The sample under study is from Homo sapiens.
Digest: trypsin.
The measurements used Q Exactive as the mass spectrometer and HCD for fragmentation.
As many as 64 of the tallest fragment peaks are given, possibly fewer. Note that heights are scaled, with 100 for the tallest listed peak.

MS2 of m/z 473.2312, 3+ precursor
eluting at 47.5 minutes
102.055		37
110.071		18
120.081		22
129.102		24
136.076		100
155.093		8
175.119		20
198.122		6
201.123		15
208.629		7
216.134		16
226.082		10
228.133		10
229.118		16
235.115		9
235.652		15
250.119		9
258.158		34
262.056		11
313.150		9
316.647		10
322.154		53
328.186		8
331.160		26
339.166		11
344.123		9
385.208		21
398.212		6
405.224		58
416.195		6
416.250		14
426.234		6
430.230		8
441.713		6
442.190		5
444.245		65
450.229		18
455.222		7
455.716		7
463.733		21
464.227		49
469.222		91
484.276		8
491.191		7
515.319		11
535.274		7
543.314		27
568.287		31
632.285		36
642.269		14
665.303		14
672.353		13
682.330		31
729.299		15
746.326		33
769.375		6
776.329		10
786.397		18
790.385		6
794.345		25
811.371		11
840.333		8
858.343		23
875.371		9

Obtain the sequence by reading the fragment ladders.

The precursor is at m/z 473.2312, its charge is 3+, and its neutral mass is 1416.672 Da.

The y series is read from the C-terminus and starts from water plus a proton (19.018):
y1 175.119: +156.101 = R
y2 322.154: +147.035 = M(+15.99)
y3 469.222: +147.068 = F
y4 632.285: +163.063 = Y
y5 746.326: +114.041 = N
y6 875.371: +129.045 = E
Interval from the last y ion to the full peptide (MH+): 542.31 = a stretch that the mass alone does not identify

b series read N-terminus first; origin at a proton (1.007):
b2 216.134: +215.127 = tentatively K + S, order unknown
b3 331.160: +115.026 = D
b4 444.245: +113.085 = L/I
b5 543.314: +99.069 = V
b6 672.353: +129.039 = E
b7 786.397: +114.044 = N

These singly charged ions give only part of the sequence: [gap 215.127]DLVENYFM(+15.99)R. Each L may be isoleucine.

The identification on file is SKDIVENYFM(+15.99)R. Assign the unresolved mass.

The gap of 215.127 is SK, calculated 215.127.
The whole peptide comes to 1416.671 Da, against 1416.672 measured.

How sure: very strong
Annotated peaks: 136.08 Imm-Y | 469.22 y3 | 444.25 b4 | 405.22 y3-CH4SO | 322.15 y2 | 102.06 Imm-E | 632.29 y4 | 258.16 y2-CH4SO | 746.33 y5 | 568.29 y4-CH4SO | 682.33 y5-CH4SO | 543.31 b5 | 331.16 b3 | 858.34 y6-NH3 | 120.08 Imm-F | 175.12 y1 | 786.40 b7 | 216.13 b2 | 229.12 int. DI | 201.12 int. DI-CO | 729.30 y5-NH3 | 416.25 a4 | 672.35 b6 | 811.37 y6-CH4SO | 515.32 a5 | 316.65 y4^2+ | 313.15 b3-H2O | 875.37 y6 | 235.12 y3^2+ | 328.19 int. DIV | 426.23 b4-H2O | 769.38 b7-NH3 | 198.12 b2-H2O